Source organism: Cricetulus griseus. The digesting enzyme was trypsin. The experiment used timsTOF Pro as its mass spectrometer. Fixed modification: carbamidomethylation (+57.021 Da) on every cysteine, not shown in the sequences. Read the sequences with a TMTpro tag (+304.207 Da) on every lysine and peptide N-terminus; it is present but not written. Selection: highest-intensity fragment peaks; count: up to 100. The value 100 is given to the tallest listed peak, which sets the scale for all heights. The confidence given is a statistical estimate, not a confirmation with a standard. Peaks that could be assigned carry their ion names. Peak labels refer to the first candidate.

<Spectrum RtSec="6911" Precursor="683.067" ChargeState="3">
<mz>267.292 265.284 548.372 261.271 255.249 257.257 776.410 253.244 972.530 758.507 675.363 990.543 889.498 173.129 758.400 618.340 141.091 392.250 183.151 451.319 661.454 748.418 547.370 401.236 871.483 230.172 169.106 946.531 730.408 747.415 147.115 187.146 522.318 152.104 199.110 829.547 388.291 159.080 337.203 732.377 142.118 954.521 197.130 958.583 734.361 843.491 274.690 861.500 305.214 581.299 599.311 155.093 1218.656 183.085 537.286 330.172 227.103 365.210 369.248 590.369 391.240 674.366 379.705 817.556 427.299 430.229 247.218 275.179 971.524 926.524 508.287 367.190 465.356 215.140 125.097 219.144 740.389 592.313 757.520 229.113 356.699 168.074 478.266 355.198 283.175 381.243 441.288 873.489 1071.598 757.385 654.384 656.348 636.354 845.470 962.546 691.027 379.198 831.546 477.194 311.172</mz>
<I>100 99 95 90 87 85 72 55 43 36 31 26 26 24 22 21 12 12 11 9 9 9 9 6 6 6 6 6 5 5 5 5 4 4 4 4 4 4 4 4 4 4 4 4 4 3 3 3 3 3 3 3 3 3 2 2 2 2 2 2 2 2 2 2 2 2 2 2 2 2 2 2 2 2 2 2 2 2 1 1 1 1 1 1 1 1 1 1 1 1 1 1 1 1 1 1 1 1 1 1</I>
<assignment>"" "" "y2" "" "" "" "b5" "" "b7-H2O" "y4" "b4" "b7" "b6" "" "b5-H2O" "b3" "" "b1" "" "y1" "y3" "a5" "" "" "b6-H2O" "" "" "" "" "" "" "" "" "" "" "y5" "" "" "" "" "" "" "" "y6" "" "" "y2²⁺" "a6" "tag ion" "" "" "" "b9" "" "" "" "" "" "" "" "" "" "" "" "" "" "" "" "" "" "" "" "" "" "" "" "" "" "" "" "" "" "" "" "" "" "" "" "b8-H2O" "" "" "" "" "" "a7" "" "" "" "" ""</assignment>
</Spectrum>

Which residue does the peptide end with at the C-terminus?
Lysine, i.e. K.

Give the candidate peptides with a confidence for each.
SPEGTLTVEAPLPK
Match confidence: secure

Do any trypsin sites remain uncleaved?
Zero.

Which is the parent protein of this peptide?
Heat shock protein beta-1 (Hspb1, A0A8C2QII0), residues 166 to 179; the same sequence is also encoded elsewhere (other genes: 1).